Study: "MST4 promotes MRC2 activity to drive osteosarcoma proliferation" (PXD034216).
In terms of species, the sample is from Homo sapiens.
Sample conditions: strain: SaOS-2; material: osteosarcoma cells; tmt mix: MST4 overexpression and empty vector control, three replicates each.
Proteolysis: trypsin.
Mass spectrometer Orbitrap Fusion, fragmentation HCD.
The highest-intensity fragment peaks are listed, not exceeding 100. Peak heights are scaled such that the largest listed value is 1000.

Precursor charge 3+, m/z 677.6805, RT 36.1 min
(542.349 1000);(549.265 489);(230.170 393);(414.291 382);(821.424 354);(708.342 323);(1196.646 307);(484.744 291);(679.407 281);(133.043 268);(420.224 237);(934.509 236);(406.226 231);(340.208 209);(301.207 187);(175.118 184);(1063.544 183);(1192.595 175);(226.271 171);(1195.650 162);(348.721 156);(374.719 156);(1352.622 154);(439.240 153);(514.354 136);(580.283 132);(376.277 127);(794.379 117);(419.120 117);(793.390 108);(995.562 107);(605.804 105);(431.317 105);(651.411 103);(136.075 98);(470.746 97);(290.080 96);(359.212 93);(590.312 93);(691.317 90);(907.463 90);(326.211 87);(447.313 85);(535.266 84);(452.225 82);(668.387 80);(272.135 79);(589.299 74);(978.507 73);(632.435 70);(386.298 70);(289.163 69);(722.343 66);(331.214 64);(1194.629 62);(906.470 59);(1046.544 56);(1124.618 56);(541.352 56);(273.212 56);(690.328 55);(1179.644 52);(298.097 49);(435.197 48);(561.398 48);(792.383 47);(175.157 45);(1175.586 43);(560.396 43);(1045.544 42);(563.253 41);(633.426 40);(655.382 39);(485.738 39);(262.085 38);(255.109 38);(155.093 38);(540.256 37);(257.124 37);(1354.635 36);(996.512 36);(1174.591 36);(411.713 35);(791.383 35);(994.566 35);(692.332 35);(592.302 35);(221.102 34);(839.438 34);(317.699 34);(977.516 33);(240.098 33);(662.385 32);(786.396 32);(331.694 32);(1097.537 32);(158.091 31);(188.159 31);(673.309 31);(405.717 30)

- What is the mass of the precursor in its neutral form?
  2030.020 Da, from (m/z − 1.00728) × 3.

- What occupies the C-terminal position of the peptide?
  Arginine [R].

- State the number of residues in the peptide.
  It contains 14 residues.

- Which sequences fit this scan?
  {"[TMT6plex]-ALQHC[Carbamidomethyl]EELIQQYNR": "confident"}

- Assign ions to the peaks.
  y1	175.118
y2	289.163
y3	452.225
y4	580.283
y5	708.342
y6	821.424
y7	934.509
y8	1063.544
y9	1192.595
y10	1352.622
b1	301.207
b2	414.291
b3	542.349
b4	679.407
b4^2+	340.208
b5	839.438
b5^2+	420.224
b6^2+	484.744
b7^2+	549.265
b8^2+	605.804
y1-NH3	158.091
y2-NH3	272.135
y3-NH3	435.197
y4-NH3	563.253
y5-NH3	691.317
y8-H2O	1045.544
y9-H2O	1174.591
b4-NH3	662.385
b4-NH3^2+	331.694
b5-NH3^2+	411.713
b7-H2O^2+	540.256
a1	273.212
a2	386.298
a3	514.354
a4	651.411
internal QQ	257.124
internal C[Carbamidomethyl]E-CO	262.085
internal C[Carbamidomethyl]E	290.080
internal HC[Carbamidomethyl]	298.097
internal C[Carbamidomethyl]EE	419.120
Imm-C(cam)	133.043
Imm-Y	136.075
intact tag	230.170
y9-H2O isotope	1175.586

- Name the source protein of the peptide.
  Wings apart-like protein homolog (WAPL, Q7Z5K2), residues 887 to 900.

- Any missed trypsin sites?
  Count: 0.

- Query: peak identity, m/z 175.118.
  m/z 175.118, ion y1, the last residue (R), charge 1+.